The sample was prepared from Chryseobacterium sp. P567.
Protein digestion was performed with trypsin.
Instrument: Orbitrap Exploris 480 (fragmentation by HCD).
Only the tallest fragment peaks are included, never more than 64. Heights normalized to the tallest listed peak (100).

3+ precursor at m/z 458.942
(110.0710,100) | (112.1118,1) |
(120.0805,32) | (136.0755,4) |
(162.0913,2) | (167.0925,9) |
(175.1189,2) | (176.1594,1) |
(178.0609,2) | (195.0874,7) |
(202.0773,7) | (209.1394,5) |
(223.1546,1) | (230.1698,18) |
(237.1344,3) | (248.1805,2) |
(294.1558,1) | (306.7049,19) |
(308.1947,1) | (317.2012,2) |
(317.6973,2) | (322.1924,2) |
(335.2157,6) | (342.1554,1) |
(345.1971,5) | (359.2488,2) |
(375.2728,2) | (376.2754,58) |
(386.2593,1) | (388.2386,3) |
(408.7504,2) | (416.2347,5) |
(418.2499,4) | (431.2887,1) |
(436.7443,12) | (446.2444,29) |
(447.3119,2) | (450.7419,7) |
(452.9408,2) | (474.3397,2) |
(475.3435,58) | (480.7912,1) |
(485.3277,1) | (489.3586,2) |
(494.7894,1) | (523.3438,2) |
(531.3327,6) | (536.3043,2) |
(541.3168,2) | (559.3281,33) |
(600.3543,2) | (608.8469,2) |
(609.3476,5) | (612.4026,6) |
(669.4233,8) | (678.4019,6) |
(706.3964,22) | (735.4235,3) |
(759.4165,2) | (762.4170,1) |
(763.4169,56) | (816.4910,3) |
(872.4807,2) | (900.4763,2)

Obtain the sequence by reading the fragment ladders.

Precursor record: m/z 458.942 | charge 3+ | neutral mass 1373.804 Da.

y ions in order from the C-terminus, measured from water plus a proton (19.018):
y1 376.2754: +357.2576 = K(+229.16)
y2 475.3435: +99.0681 = V
y3 612.4026: +137.0591 = H
y4 669.4233: +57.0207 = G
y5 816.4910: +147.0677 = F
Delta (MH+ - last y): 558.32 = an unresolved gap

The b series goes from the N-terminus, and its starting value is a proton (1.007):
b1 317.2012: +316.1939 = S with the terminal +229.16
b2 446.2444: +129.0432 = E
b3 559.3281: +113.0837 = L/I
b4 706.3964: +147.0683 = F
b5 763.4169: +57.0205 = G
b6 900.4763: +137.0594 = H
Step from the last b ion to MH+ less water: 456.32 = maybe K(+229.16) + V; order not shown

(tmt)-SELFGHVK(tmt) matches; calculated mass 1373.807 Da. The steps do not tell L from I, so the letters chosen there are not shown by the ladders.

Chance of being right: 99%
Labelled peaks:
110.07: immonium H
120.08: immonium F
167.09: int(GH-CO)
195.09: int(GH)
209.14: int(HV-CO)
230.17: whole tag
237.13: int(HV)
294.16: int(GHV)
306.70: y3++
317.20: b1
335.22: y4++
342.16: int(FGH)
359.25: y1-NH3
376.28: y1
408.75: y5++
418.25: a2
446.24: b2
450.74: b6++
452.94: precursor-H2O+++
475.34: y2
531.33: a3
541.32: b3-H2O
559.33: b3
612.40: y3
669.42: y4
678.40: a4
706.40: b4
735.42: a5
763.42: b5
816.49: y5
872.48: a6
900.48: b6